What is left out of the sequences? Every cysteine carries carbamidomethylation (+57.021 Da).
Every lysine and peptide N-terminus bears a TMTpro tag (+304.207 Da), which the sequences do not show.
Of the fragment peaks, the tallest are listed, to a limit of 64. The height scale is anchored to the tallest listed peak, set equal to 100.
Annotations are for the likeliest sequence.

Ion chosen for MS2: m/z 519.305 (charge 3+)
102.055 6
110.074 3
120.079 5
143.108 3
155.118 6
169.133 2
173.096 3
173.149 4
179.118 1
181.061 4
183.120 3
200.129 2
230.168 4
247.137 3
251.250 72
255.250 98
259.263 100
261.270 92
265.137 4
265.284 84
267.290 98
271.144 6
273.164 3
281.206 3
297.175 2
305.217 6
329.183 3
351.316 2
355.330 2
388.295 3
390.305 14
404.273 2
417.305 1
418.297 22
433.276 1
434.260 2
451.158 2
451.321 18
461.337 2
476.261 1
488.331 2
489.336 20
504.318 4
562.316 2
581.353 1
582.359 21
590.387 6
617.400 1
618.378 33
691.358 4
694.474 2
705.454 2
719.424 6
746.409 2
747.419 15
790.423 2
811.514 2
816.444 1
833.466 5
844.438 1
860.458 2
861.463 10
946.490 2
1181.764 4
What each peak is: 451.32 is y1; 582.36 is y2; 418.30 is b1; 489.34 is b2; 618.38 is b3; 747.42 is b4; 861.46 is b5; 844.44 is b5-NH3; 390.31 is a1; 461.34 is a2; 590.39 is a3; 719.42 is a4; 833.47 is a5; 102.06 is imm. E
Match: IAEENIMK, probability 0.99
Elemental formula: C56[13C]14H120N12[15N]4O20S | Monoisotopic mass: 1554.8937 Da | Intensity explained: 21% | From protein: Family with sequence similarity 50, member A (Fam50a, A0A8C2MXJ5) | Position in protein: 35-42

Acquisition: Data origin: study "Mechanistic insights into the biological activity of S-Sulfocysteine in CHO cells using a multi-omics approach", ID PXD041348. The sample analysed here came from Cricetulus griseus. Enzyme: trypsin. Mass spectrometer used: timsTOF Pro.